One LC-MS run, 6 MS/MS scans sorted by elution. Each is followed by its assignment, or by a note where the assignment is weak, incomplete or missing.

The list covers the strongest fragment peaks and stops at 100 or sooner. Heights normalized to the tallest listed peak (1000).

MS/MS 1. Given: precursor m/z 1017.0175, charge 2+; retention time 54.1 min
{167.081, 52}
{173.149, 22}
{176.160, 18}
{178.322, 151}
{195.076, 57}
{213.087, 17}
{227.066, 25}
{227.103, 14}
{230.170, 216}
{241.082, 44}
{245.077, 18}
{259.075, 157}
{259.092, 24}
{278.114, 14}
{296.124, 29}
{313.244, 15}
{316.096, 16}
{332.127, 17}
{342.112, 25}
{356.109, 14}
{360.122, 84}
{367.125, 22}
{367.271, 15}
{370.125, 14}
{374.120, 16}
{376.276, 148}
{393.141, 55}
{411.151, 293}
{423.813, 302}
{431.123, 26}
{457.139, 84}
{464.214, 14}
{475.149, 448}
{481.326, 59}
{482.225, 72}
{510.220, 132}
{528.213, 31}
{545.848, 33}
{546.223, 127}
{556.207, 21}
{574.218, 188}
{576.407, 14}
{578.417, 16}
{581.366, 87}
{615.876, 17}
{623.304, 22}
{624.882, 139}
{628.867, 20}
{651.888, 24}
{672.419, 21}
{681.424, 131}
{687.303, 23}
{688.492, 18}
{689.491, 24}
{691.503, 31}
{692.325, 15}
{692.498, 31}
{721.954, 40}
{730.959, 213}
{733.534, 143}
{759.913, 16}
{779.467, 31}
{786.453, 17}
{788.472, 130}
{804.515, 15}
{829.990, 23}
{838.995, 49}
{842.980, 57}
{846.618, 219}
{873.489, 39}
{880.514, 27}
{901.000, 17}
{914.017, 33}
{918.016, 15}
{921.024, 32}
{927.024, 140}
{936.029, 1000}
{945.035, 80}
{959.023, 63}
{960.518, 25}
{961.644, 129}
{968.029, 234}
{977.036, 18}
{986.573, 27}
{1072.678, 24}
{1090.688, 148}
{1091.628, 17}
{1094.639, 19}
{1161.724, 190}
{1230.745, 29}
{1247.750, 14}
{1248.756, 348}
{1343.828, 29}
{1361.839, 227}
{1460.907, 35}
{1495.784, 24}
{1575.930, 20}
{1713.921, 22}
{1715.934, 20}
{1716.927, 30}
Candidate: (ac)-SM(ox)T(ph)DVLSAEDIK(tmt)K(tmt)
Est. probability: 85%
Close rivals: (ac)-S(ph)M(ox)TDVLSAEDIK(tmt)K(tmt) - 10%
Modifications: acetylation on the N-terminus, oxidation on M2, phosphorylation on T3, a TMT 6/10/11-plex tag on K12 and a TMT 6/10/11-plex tag on K13 | Protein: Parvalbumin alpha (Pvalb, P32848) | Observed mass: 2032.020 Da
Peaks accounted for (top candidate): b2-CH4SO = 213.087, int ED-H2O = 227.066, intact tag = 230.170, int ED = 245.077, b2-H2O = 259.075, b3-H3PO4 = 360.122, y1 = 376.276, b4-H3PO4 = 475.149, b5-H3PO4 = 574.218, y6^2+ = 581.366, y7-H2O^2+ = 615.876, y7^2+ = 624.882, y8-H2O^2+ = 672.419, y8^2+ = 681.424, b6-H3PO4 = 687.303, y9-H2O^2+ = 721.954, y9^2+ = 730.959, y2 = 733.534, y10-H2O^2+ = 779.467, y10^2+ = 788.472, y11-H3PO4^2+ = 829.990, y3 = 846.618, y4 = 961.644, prec-H3PO4^2+ = 968.029, y5-H2O = 1072.678, y5 = 1090.688, y6 = 1161.724, y7-H2O = 1230.745, y7 = 1248.756, y8-H2O = 1343.828, y8 = 1361.839, y9 = 1460.907, y10 = 1575.930

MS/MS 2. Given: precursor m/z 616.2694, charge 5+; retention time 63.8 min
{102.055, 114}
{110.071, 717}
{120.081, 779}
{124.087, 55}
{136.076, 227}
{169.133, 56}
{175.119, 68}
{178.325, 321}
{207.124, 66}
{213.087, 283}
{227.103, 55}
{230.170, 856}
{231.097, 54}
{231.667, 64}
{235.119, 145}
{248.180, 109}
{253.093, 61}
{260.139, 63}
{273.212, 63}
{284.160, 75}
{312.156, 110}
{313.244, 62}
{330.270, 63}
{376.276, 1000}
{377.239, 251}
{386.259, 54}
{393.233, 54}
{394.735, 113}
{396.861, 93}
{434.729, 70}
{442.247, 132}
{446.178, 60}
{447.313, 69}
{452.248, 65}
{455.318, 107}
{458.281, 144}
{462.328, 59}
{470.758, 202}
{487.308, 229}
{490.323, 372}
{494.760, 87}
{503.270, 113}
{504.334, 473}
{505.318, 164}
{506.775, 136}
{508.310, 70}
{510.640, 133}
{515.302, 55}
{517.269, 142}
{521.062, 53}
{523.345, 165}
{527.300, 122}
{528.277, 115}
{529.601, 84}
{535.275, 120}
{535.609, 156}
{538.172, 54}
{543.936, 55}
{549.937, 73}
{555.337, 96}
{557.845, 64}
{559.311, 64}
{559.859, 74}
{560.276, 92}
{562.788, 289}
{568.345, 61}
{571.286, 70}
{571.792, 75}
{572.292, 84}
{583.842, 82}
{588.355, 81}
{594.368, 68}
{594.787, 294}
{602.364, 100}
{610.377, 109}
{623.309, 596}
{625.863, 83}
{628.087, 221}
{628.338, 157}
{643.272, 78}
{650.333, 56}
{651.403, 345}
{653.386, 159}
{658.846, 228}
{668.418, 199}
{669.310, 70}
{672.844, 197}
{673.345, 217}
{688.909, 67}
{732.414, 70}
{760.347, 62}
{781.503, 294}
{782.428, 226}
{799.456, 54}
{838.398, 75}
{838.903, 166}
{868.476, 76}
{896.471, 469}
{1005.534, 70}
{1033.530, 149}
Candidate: (tmt)-FIYENHPDVFS(ph)DSS(ph)M(ox)DHFQK(tmt)
Est. probability: 50%
Close rivals: (tmt)-FIYENHPDVFSDS(ph)S(ph)M(ox)DHFQK(tmt) - 30%; (tmt)-FIYENHPDVFS(ph)DS(ph)SM(ox)DHFQK(tmt) - 15%
Protein: Myozenin-1 (Myoz1, Q9JK37) | Observed mass: 3076.311 Da
Peaks accounted for (top candidate): imm. E = 102.055, imm. H = 110.071, imm. F = 120.081, imm. Y = 136.076, int HP-CO = 207.124, int PD = 213.087, intact tag = 230.170, int HP = 235.119, int DH = 253.093, int PDV = 312.156, y1 = 376.276, b1 = 377.239, y4^2+ = 394.735, y5^2+ = 452.248, a2 = 462.328, y2-NH3 = 487.308, b2 = 490.323, y2 = 504.334, b6^2+ = 517.269, y7-H3PO4^2+ = 560.276, b8^2+ = 623.309, y3 = 651.403, b3 = 653.386, b9^2+ = 672.844, b9^2+ iso1 = 673.345, b4 = 782.428, b12-H3PO4^2+ = 838.398, a5 = 868.476, b5 = 896.471, a6 = 1005.534, b6 = 1033.530

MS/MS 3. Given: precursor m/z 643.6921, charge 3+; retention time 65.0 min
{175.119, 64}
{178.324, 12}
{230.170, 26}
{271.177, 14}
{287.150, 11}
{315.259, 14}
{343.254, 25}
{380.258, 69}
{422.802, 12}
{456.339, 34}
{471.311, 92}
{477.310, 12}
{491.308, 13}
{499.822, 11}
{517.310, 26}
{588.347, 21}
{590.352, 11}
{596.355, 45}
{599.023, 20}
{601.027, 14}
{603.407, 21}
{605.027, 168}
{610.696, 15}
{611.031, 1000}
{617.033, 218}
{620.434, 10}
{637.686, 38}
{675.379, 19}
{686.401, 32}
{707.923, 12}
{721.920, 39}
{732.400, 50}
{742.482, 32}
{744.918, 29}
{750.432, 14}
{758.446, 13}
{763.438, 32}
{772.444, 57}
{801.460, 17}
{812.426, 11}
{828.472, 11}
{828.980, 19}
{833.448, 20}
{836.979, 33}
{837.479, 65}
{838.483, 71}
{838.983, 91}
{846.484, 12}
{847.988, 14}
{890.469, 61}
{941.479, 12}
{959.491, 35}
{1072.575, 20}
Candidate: (tmt)-IIFRLS(ph)GTGSAGATIR
Est. probability: 99%
Modifications: a TMT 6/10/11-plex tag on the N-terminus and phosphorylation on S6 | Protein: Phosphoglucomutase-1 (Pgm1, Q9D0F9) | Observed mass: 1928.054 Da
Peaks accounted for: y1 = 175.119, intact tag = 230.170, y2-NH3 = 271.177, a1 = 315.259, b1 = 343.254, b4^2+ = 380.258, b2 = 456.339, b6-H3PO4^2+ = 471.311, b7-H3PO4^2+ = 499.822, y5 = 517.310, y6 = 588.347, b3 = 603.407, prec-H3PO4^3+ = 611.031, prec-H2O^3+ = 637.686, y7 = 675.379, b12-H3PO4^2+ = 686.401, b13-H3PO4^2+ = 721.920, y8 = 732.400, b4-NH3 = 742.482, y15-H3PO4^2+ = 744.918, b14-H3PO4^2+ = 772.444, b14-H2O^2+ = 812.426, b15-H3PO4^2+ = 828.980, y9 = 833.448, y10 = 890.469, y11-H3PO4 = 959.491, y12-H3PO4 = 1072.575

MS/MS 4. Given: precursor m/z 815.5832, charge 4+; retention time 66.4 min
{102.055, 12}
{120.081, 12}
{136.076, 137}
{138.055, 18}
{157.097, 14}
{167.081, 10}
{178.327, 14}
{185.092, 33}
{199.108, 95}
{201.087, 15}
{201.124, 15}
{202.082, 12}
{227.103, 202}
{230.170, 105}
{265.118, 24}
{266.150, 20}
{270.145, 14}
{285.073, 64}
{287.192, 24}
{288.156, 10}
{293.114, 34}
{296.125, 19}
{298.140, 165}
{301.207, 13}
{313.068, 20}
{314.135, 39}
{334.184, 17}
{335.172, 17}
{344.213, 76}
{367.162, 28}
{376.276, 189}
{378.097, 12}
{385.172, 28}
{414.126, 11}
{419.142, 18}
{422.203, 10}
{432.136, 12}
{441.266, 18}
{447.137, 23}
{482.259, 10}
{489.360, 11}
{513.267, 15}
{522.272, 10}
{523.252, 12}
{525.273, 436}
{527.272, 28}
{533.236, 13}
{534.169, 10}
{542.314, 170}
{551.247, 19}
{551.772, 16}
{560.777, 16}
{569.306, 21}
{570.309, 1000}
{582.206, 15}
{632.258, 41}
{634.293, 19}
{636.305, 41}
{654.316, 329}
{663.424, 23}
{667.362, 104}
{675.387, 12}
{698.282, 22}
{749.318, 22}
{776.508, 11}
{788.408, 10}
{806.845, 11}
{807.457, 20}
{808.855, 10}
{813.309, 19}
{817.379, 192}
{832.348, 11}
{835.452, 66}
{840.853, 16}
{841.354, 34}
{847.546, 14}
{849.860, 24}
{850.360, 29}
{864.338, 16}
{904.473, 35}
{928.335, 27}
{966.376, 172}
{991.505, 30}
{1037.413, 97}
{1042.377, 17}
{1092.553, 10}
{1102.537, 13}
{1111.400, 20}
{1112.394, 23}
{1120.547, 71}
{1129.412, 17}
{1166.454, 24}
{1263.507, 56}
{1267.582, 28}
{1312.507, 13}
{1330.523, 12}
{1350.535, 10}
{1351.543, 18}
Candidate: (tmt)-GGPEPPAS(ph)SEM(ox)DDNSLSPEAC(mmts)YEC(mmts)K(tmt)
Est. probability: 55%
Close rivals: (tmt)-GGPEPPASS(ph)EM(ox)DDNSLSPEAC(mmts)YEC(mmts)K(tmt) - 45%
Protein: Fibrillin-1 (Fbn1, Q61554) | Observed mass: 3258.304 Da
Peaks accounted for (top candidate): imm. E = 102.055, imm. Y = 136.076, int SP-CO = 157.097, int SP-H2O = 167.081, int SP = 185.092, int PE-CO = 199.108, int EA = 201.087, int SL = 201.124, int NS = 202.082, int PE = 227.103, intact tag = 230.170, int YE-CO = 265.118, int PPA = 266.150, int SLS-H2O = 270.145, int C(mmts)Y-CO = 285.073, b1 = 287.192, int SLS = 288.156, int YE = 293.114, int SPE-H2O = 296.125, int PEA = 298.140, int C(mmts)Y = 313.068, int SPE = 314.135, b2 = 344.213, y1 = 376.276, int M(ox)DD = 378.097, int SPEA = 385.172, int DDNS = 432.136, b3 = 441.266, int PEAC(mmts) = 447.137, y2 = 525.273, a4 = 542.314, b4 = 570.309, y8^2+ = 632.258, y3-H2O = 636.305, y3 = 654.316, b5 = 667.362, a7 = 807.457, y4 = 817.379, b7 = 835.452, b8-H3PO4 = 904.473, y5 = 966.376, b9-H3PO4 = 991.505, y6 = 1037.413, b10-H3PO4 = 1120.547, y7 = 1166.454, y8 = 1263.507, b11-H3PO4 = 1267.582, y9 = 1350.535

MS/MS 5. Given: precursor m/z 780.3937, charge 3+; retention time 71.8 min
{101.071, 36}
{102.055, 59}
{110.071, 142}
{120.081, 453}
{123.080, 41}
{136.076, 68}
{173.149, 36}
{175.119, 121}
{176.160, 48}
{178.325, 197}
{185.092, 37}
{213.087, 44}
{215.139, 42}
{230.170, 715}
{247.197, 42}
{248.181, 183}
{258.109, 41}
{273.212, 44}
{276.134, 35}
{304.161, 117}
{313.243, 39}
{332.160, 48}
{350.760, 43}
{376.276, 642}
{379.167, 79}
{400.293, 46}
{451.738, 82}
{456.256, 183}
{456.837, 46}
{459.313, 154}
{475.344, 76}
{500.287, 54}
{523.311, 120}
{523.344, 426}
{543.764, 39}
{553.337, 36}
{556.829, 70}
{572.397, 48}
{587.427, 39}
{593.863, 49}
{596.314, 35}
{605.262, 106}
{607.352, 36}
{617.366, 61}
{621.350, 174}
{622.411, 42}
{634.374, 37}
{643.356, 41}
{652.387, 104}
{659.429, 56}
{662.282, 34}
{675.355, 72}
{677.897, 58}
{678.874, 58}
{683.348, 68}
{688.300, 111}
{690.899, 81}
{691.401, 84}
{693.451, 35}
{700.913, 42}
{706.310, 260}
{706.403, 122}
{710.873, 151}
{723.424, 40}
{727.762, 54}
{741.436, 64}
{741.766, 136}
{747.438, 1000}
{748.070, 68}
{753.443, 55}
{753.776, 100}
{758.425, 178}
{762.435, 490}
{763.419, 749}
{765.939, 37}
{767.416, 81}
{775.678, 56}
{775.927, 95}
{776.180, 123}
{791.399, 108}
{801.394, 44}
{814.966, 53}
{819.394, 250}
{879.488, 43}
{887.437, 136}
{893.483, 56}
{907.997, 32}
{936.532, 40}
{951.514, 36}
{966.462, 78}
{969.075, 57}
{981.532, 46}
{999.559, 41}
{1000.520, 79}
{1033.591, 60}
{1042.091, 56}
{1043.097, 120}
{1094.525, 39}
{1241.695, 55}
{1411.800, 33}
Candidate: (tmt)-LRLEEELELGFSAS(ph)PPSR
Est. probability: 70%
Close rivals: (tmt)-LRLEEELELGFS(ph)ASPPSR - 20%
Protein: Titin (Ttn, A2ASS6) | Observed mass: 2338.159 Da
Peaks accounted for (top candidate): imm. E = 102.055, imm. F = 120.081, y1 = 175.119, intact tag = 230.170, y4 = 456.256, b6^2+ = 500.287, b7^2+ = 556.829, y6-H3PO4 = 596.314, y11-H2O^2+ = 605.262, b8^2+ = 621.350, b9^2+ = 677.897, y7-H3PO4 = 683.348, b10^2+ = 706.403, y9-H3PO4 = 887.437, b14-H3PO4^2+ = 893.483, b6 = 999.559, y10-H3PO4 = 1000.520, b8 = 1241.695, b10 = 1411.800

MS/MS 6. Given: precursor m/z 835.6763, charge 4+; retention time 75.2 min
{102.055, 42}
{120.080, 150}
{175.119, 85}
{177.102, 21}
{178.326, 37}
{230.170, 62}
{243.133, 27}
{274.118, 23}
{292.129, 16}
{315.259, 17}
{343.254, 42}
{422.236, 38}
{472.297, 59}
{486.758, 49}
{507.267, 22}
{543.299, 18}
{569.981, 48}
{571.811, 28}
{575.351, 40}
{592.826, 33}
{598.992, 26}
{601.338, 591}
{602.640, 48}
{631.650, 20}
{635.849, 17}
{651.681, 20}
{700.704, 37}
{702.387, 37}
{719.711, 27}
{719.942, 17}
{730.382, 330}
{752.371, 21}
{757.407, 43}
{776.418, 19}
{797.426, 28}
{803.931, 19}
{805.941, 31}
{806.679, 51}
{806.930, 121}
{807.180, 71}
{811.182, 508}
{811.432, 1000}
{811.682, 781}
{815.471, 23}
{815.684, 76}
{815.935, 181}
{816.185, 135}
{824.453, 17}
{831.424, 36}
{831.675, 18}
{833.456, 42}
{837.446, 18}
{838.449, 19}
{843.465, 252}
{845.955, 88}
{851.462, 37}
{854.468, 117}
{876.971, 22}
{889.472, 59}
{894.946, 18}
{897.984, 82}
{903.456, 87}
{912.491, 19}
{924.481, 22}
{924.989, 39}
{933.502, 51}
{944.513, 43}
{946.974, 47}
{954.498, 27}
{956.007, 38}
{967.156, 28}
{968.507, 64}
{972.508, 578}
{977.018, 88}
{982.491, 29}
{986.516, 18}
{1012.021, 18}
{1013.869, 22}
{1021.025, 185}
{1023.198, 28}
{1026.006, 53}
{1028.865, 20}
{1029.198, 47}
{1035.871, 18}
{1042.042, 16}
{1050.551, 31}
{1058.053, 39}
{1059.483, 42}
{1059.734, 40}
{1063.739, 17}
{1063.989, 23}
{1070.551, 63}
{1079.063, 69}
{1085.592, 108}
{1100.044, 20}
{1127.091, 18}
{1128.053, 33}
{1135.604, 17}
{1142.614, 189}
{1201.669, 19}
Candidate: (tmt)-LEEELELGFSASPPSRS(ph)PPRFELSSLR
Est. probability: 98%
Modifications: a TMT 6/10/11-plex tag on the N-terminus and phosphorylation on S17 | Protein: Titin (Ttn, A2ASS6) | Observed mass: 3338.676 Da
Peaks accounted for: imm. E = 102.055, imm. F = 120.080, y1 = 175.119, intact tag = 230.170, int EL = 243.133, int GFS-H2O = 274.118, int GFS = 292.129, a1 = 315.259, b1 = 343.254, b2 = 472.297, y5 = 575.351, y10-NH3^2+ = 592.826, b3 = 601.338, y15^3+ = 602.640, y16^3+ = 631.650, y11-H3PO4^2+ = 635.849, a4 = 702.387, b4 = 730.382, y20^3+ = 752.371, y14-H3PO4^2+ = 805.941, prec-H3PO4^4+ = 811.182, prec-H3PO4^4+ iso1 = 811.432, prec-H3PO4^4+ iso2 = 811.682, a5 = 815.471, prec-NH3^4+ = 831.424, prec-NH3^4+ iso1 = 831.675, y7-H2O = 833.456, b5 = 843.465, y7 = 851.462, y15-H3PO4^2+ = 854.468, y15-NH3^2+ = 894.946, y16-H3PO4^2+ = 897.984, y15^2+ = 903.456, y17-H3PO4^2+ = 933.502, a6 = 944.513, y16^2+ = 946.974, b6-H2O = 954.498, b6 = 972.508, y18-H3PO4^2+ = 977.018, y17^2+ = 982.491, b16^2+ = 986.516, b17-H3PO4^2+ = 1021.025, y18^2+ = 1026.006, y19-H3PO4^2+ = 1050.551, y20-H3PO4^2+ = 1079.063, b7 = 1085.592, y20^2+ = 1128.053, y21-H3PO4^2+ = 1135.604, b8 = 1142.614, y10 = 1201.669

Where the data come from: This sample is of Mus musculus origin. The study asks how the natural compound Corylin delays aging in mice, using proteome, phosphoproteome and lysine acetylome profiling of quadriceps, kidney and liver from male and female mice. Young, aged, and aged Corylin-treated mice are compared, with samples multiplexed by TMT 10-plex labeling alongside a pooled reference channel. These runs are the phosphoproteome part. Sample details: strain: C57BL/6J; material: quadriceps muscle; extract: TiO2 phosphopeptide enrichment (acetyl-lysine flow-through); sex: male; mixed groups: young, aged, aged + Corylin, pooled reference. Protease used: trypsin. Recorded on Orbitrap Fusion Lumos.